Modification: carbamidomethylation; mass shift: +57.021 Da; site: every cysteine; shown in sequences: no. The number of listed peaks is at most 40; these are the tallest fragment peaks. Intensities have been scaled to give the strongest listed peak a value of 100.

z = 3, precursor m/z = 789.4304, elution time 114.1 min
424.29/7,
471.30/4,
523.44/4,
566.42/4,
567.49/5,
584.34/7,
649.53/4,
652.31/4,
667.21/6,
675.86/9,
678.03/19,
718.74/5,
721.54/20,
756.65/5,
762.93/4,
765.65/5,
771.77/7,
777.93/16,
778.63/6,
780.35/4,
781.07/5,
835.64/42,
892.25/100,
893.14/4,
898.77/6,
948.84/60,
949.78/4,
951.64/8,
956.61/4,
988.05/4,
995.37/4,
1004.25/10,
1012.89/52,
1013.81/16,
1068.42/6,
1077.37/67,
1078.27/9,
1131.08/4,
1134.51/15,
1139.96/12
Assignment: VNEQIIDISGPLK(+8.01)GEIEVPGDK(+8.01), confident, 99%
Modifications: a heavy SILAC label on K13 and a heavy SILAC label on K22; Molecular formula: C91[13C]12H172N22[15N]4O36; Calculated mass: 2365.2712 Da; Error: -0.8 ppm; Share of listed intensity explained: 77%; Bonds covered: 15 of 21; Protein: 3-phosphoshikimate 1-carboxyvinyltransferase (aroA, A6QH15); Taxon: Staphylococcus aureus; Residues the ladder does not order: P11-K13, G14-E15, P19-K22
What each peak is:
- y4+, 424.29
- y5+, 523.44
- y6+, 652.31
- y7+, 765.65
- y9+, 951.64
- y12++, 649.53
- y13++, 678.03
- y14++, 721.54
- y15++, 777.93
- y16++, 835.64
- y17++, 892.25
- y18++, 948.84
- y19++, 1012.89
- y19+++, 675.86
- y20++, 1077.37
- y21++, 1134.51
- b4+, 471.30
- b5+, 584.34
- b5-H2O+, 566.42

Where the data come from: The biological material was derived from Staphylococcus aureus subsp. aureus str. Newman. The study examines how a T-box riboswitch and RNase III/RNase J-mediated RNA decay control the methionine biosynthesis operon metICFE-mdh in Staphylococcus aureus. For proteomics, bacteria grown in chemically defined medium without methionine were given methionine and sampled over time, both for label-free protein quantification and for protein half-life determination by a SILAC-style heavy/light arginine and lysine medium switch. Digestion enzyme: trypsin. MS2 fragmentation method: CID. The fragment scans are low resolution (about ±0.5 m/z).